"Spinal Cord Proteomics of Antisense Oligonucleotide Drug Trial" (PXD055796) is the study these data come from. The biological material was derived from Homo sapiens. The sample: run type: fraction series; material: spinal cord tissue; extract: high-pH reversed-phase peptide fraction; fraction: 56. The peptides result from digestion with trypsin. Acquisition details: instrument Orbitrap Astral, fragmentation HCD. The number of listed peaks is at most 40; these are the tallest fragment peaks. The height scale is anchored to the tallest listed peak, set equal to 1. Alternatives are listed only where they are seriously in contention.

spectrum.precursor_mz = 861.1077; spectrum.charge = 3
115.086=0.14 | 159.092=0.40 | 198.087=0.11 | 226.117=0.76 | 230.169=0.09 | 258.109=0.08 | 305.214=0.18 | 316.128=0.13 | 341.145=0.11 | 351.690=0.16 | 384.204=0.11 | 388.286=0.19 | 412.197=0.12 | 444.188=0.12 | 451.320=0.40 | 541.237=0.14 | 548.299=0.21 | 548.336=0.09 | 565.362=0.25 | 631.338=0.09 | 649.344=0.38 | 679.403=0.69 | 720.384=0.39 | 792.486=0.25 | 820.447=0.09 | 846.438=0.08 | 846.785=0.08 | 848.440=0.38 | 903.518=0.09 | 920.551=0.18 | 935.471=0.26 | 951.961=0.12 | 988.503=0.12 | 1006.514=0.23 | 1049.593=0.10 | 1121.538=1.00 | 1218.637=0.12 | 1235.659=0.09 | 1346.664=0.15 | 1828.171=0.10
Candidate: (+304.21)-GGETAQSADPQWEQLNNK(+304.21)
Certainty: 99%
Mods: a TMTpro tag on the N-terminus and a TMTpro tag on K18
Elemental formula: C98[13C]14H175N27[15N]4O38
Explained intensity: 86%
Cleavages seen: 14 of 17
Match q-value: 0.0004
Species: Homo sapiens
Peak identities: 159.092 immonium W; 226.117 internal PQ; 258.109 internal EQ; 305.214 cleaved tag; 316.128 internal WE; 341.145 internal DPQ; 412.197 internal PQW; 444.188 internal QWE; 451.320 y1; 541.237 internal PQWE; 548.299 b3; 548.336 y2-NH3; 565.362 y2; 631.338 b4-H2O; 649.344 b4; 679.403 y3; 720.384 b5; 792.486 y4; 820.447 a6; 848.440 b6; 903.518 y5-NH3; 920.551 y5; 935.471 b7; 988.503 b8-H2O; 1006.514 b8; 1049.593 y6; 1121.538 b9; 1218.637 y7-NH3; 1235.659 y7; 1346.664 b11